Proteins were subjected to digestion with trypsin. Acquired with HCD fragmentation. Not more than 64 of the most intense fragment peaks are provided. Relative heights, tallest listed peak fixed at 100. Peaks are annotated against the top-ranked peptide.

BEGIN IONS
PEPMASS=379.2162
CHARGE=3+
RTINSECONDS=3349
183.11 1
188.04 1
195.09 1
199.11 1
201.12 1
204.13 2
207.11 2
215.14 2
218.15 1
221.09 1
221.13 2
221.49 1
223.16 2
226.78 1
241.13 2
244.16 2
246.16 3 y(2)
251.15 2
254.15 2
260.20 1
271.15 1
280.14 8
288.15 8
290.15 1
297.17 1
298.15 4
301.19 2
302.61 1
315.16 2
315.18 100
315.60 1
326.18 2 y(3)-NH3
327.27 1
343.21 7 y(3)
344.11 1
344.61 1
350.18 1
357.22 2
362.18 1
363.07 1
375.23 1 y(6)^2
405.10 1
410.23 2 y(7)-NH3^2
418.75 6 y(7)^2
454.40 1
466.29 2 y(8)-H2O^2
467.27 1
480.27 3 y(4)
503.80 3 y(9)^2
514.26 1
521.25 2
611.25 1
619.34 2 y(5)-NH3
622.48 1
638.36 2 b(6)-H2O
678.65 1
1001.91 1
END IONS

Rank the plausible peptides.
EGISIRHPAR (99%)